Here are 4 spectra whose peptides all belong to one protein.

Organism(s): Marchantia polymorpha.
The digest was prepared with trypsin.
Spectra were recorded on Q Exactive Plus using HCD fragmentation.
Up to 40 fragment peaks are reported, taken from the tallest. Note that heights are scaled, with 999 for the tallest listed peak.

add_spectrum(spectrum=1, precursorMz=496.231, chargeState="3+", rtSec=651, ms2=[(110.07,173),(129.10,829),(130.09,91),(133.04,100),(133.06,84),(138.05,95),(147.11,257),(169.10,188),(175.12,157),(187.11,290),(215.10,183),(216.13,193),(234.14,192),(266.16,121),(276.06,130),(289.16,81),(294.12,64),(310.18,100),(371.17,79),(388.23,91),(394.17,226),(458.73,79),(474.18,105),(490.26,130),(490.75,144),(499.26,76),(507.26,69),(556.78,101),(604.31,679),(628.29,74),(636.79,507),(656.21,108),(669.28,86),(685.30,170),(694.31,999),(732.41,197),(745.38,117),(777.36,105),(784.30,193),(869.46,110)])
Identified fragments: 147.11 y1 | 234.14 y2 | 394.17 y3 | 507.26 y4 | 604.31 y5 | 732.41 y6 | 869.46 y7 | 499.26 y8²⁺ | 556.78 y9²⁺ | 636.79 y10²⁺ | 694.31 y11²⁺ | 215.10 b2 | 129.10 y1-H2O | 130.09 y1-NH3 | 216.13 y2-H2O | 490.26 y8-H2O²⁺ | 490.75 y8-NH3²⁺ | 685.30 y11-H2O²⁺ | 187.11 a2 | 266.16 internal HK | 276.06 internal DC(cam) | 371.17 internal PLC(cam) | 110.07 Imm-H | 133.04 Imm-C(cam)
Suggested sequence: VDC(cam)DQHKPLC(cam)SK, 0.99

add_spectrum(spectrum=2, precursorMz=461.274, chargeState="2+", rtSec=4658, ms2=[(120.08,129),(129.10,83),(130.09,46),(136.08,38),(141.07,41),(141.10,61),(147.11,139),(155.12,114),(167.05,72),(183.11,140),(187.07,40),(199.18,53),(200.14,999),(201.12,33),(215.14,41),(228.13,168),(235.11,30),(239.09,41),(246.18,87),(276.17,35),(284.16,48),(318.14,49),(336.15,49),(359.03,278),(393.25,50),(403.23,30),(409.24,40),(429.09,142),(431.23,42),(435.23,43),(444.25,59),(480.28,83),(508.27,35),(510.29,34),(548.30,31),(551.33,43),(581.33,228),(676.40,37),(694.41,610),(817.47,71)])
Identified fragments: 147.11 y1 | 246.18 y2 | 393.25 y3 | 480.28 y4 | 581.33 y5 | 694.41 y6 | 228.13 b2 | 129.10 y1-H2O | 130.09 y1-NH3 | 676.40 y6-H2O | 200.14 a2 | 215.14 internal LT | 235.11 internal SF | 318.14 internal TSF-H2O | 336.15 internal TSF | 435.23 internal TSFV | 120.08 Imm-F
Suggested sequence: NILTSFVK, 0.99

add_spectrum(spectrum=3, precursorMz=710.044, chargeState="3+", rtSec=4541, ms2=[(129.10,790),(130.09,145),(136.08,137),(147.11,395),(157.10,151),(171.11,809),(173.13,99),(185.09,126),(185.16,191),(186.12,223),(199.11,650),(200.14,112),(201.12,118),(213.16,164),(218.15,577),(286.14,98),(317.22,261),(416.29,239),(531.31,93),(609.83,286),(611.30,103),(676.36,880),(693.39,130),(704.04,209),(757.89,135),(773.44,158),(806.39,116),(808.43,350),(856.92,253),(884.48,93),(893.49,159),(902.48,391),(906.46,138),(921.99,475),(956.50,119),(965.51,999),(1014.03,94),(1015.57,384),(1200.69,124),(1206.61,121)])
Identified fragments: 147.11 y1 | 218.15 y2 | 317.22 y3 | 416.29 y4 | 531.31 y5 | 773.44 y7 | 902.48 y8 | 1015.57 y9 | 1200.69 y11 | 693.39 y13²⁺ | 808.43 y15²⁺ | 893.49 y17²⁺ | 921.99 y18²⁺ | 965.51 y19²⁺ | 1014.03 y20²⁺ | 676.36 y20³⁺ | 199.11 b2 | 286.14 b3 | 856.92 b17²⁺ | 129.10 y1-H2O | 130.09 y1-NH3 | 200.14 y2-H2O | 201.12 y2-NH3 | 884.48 y8-H2O | 956.50 y19-H2O²⁺ | 171.11 a2 | 704.04 precursor-H2O³⁺ | 157.10 internal PS-CO | 185.09 internal PS | 186.12 internal GK
Suggested sequence: TPSGGLTENAGKIEELDVVAK, 0.99

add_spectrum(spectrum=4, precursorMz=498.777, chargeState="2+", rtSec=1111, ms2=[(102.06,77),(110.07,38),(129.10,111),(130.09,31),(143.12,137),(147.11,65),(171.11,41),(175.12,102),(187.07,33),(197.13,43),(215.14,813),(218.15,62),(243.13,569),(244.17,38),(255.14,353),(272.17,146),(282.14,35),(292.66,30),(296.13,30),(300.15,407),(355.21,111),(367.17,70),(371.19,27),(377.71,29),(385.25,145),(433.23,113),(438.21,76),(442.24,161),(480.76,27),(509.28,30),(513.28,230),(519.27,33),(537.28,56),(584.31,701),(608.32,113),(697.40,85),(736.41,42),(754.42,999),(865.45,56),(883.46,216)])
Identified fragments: 147.11 y1 | 218.15 y2 | 355.21 y3 | 442.24 y4 | 513.28 y5 | 584.31 y6 | 292.66 y6²⁺ | 697.40 y7 | 754.42 y8 | 377.71 y8²⁺ | 883.46 y9 | 243.13 b2 | 300.15 b3 | 129.10 y1-H2O | 130.09 y1-NH3 | 736.41 y8-H2O | 865.45 y9-H2O | 433.23 y9-H2O²⁺ | 282.14 b3-H2O | 215.14 a2 | 143.12 internal GI-CO | 171.11 internal GI | 187.07 internal EG | 296.13 internal ASH | 367.17 internal AASH | 371.19 internal EGIA | 102.06 Imm-E | 110.07 Imm-H
Suggested sequence: LEGIAASHAK, 0.99

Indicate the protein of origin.
protein disulfide-isomerase (AXG93_763s1270, A0A176WRD3).

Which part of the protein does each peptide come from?
VDCDQHKPLCSK (84-95), TPSGGLTENAGKIEELDVVAK (258-278), LEGIAASHAK (302-311), NILTSFVK (356-363).

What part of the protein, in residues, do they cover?
The sequence coverage is 51 of 365 residues, equal to 14%.